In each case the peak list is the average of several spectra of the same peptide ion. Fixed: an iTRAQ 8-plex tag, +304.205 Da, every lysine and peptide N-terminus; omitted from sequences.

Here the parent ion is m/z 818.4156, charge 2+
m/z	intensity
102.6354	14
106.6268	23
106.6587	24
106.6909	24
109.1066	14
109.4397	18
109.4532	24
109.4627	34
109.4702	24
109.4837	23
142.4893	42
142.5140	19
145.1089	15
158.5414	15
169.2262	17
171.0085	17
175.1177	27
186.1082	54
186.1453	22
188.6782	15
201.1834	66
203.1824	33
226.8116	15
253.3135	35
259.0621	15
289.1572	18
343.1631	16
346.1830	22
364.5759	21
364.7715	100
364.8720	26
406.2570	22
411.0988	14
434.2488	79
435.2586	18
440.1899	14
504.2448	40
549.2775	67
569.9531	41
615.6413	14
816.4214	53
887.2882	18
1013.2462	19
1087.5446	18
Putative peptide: EN[+0.9840]GVDAQIASGGGR (confidence 0.99)
Modifications: deamidation on N2 | Elemental formula: C59[13C]7H110N21[15N]O26 | Calculated mass: 1634.8167 Da | Species: Arabidopsis thaliana | Order not shown by the fragments: G3-D5, A6-I8, A9-S10
Fragment annotation:
102.6354	14	?
106.6268	23	?
106.6587	24	?
106.6909	24	?
109.1066	14	?
109.4397	18	?
109.4532	24	?
109.4627	34	?
109.4702	24	?
109.4837	23	?
142.4893	42	?
142.5140	19	?
145.1089	15	?
158.5414	15	?
169.2262	17	?
171.0085	17	?
175.1177	27	y1
186.1082	54	?
186.1453	22	?
188.6782	15	?
201.1834	66	?
203.1824	33	?
226.8116	15	?
253.3135	35	?
259.0621	15	?
289.1572	18	y3
343.1631	16	GVDA internal
346.1830	22	y4
364.5759	21	?
364.7715	100	?
364.8720	26	?
406.2570	22	a1
411.0988	14	?
434.2488	79	b1
435.2586	18	b1 M+1
440.1899	14	?
504.2448	40	y6
549.2775	67	b2
569.9531	41	?
615.6413	14	?
816.4214	53	y9
887.2882	18	?
1013.2462	19	?
1087.5446	18	y12

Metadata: The specimen is from Arabidopsis thaliana. Which fragmentation method? HCD.